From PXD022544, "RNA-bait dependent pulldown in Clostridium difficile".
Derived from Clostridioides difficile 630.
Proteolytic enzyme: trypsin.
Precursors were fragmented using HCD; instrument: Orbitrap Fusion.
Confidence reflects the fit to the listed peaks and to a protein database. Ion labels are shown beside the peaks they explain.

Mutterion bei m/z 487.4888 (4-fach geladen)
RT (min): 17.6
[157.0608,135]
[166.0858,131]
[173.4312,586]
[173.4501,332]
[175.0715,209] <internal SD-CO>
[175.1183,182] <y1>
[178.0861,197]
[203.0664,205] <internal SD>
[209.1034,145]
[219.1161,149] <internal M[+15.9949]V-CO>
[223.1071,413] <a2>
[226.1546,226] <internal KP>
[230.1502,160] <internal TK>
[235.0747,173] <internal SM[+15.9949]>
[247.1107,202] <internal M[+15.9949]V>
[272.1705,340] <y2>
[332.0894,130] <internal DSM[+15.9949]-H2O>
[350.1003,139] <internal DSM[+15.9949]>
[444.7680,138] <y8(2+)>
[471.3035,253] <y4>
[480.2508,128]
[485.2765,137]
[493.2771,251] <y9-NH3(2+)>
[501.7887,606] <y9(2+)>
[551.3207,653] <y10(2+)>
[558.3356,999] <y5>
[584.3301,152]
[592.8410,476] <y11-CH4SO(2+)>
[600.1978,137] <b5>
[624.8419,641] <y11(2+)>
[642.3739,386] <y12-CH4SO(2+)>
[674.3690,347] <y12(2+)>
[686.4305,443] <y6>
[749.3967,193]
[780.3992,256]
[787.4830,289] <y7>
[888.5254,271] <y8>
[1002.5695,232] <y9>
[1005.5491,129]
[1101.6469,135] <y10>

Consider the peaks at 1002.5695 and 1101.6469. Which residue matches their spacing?
That is a gap of 99.0774, so it matches valine (V) (residue mass 99.0684).

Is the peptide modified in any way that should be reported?
Affirmative: oxidation on M5 and oxidation on M7.

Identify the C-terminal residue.
Arginine, symbol R.

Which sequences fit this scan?
1. YSDSM[+15.9949]VM[+15.9949]VNTTKSAKPR 0.99

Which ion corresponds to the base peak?
Assignment for m/z 558.3356: y5, i.e. the last 5 residues (SAKPR), charge 1+.